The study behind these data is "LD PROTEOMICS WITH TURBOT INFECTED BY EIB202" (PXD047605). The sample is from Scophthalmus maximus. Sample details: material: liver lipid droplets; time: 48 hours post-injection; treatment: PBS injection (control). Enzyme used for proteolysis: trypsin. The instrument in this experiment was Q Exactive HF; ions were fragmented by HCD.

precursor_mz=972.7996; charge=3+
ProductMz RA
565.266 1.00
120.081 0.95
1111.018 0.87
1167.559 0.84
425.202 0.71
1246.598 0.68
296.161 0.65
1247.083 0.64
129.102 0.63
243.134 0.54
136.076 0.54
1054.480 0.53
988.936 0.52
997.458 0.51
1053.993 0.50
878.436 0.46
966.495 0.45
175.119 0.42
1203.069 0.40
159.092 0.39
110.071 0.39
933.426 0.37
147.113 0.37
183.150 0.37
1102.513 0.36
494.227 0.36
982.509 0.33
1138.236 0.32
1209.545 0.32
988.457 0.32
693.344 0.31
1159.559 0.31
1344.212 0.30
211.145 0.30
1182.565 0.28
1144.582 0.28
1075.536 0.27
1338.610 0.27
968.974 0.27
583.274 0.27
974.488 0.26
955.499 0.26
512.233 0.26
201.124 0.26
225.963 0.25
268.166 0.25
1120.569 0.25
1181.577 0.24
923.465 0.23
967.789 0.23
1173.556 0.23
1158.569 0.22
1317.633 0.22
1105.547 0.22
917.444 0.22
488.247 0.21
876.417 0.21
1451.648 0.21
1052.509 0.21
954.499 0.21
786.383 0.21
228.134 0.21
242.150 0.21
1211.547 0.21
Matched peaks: y1 (147.113); y5 (693.344); y9 (1209.545); y11 (1451.648); y14²⁺ (933.426); y15²⁺ (997.458); y16²⁺ (1053.993); y17²⁺ (1111.018); y18²⁺ (1167.559); y19²⁺ (1203.069); y20²⁺ (1246.598); b3 (296.161); b4 (425.202); b5 (512.233); b6 (583.274); y1-H2O (129.102); y7-H2O (917.444); y15-H2O²⁺ (988.457); y15-NH3²⁺ (988.936); y17-NH3²⁺ (1102.513); y18-H2O²⁺ (1158.569); b5-H2O (494.227); b6-H2O (565.266); a3 (268.166); int LN (228.134); int IQ (242.150); int LE (243.134); H immonium (110.071); Y immonium (136.076); W immonium (159.092)
Matches:
1. [Gln->pyro-Glu]-QALESALNIQNYHLEC[Carbamidomethyl]NEIQTWMK - 0.90
Modifications: cyclisation to pyroglutamate on the N-terminus and carbamidomethylation on C16
Calculated mass: 2915.3582 Da
Intensity explained: 56%
Bond coverage: 12 of 23
Neutral mass: 2915.377 Da